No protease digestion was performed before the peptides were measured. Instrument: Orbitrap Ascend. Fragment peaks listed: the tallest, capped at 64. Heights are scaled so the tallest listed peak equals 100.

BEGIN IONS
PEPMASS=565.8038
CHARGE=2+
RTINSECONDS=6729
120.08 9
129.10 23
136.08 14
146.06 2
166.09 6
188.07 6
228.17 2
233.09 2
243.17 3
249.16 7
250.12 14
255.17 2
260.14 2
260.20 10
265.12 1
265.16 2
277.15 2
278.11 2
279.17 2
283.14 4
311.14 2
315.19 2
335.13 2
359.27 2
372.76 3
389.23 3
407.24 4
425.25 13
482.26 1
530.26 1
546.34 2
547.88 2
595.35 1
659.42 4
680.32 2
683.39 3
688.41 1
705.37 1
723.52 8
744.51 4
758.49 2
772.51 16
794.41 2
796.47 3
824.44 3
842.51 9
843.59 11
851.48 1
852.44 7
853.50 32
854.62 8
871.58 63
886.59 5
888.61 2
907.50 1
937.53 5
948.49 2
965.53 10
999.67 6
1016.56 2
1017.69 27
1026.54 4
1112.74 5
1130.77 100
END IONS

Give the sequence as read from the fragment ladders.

Charge 2+ and m/z 565.8038 put the neutral mass of the precursor at 1129.593 Da.

y fragments, read from the C-terminus, starting with one water and one proton (19.018):
y1 166.09: +147.07 = F
y2 279.17: +113.08 = L/I
y ion 683.39: +404.22 = an unread stretch
y ion 796.47: +113.08 = L/I
y ion 853.50: +57.03 = G
y ion 1016.56: +163.06 = Y
Interval from the last y ion to the full peptide (MH+): 114.04 = N

In the b series, reading runs from the N-terminus and begins at a proton (1.007):
b2 278.11: +277.10 = tentatively N + Y, order unknown
b3 335.13: +57.02 = G
b ion 705.37: +370.24 = an unread stretch
b ion 852.44: +147.07 = F
b ion 965.53: +113.09 = L/I
The last b ion falls 147.06 short of MH+ minus water, which corresponds to F

The complement of y 683.39 lies 257.15 from b 705.37: tentatively E + K, or R + T, order unknown

That gives NYGL[257.15]FLF; these steps do not settle the rest. L is written for L/I.

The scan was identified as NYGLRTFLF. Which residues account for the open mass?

257.15: RT, 257.149 by calculation
The peptide's calculated mass is 1129.592 Da.

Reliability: 0.99
Peak assignments:
120.08,F immonium
136.08,Y immonium
166.09,y1
250.12,a2
278.11,b2
279.17,y2
335.13,b3
683.39,y5
705.37,b6
796.47,y6
824.44,a7
852.44,b7
853.50,y7
937.53,a8
948.49,b8-NH3
965.53,b8
1016.56,y8
Probably mixed in: IYLRLLVKL (2+, m/z 565.89): y2 260.20, b2 277.15, y3 359.27, b4 546.34, b5 659.42, b6 772.51, y7 854.62, b7 871.58, b8 999.67, y8 1017.69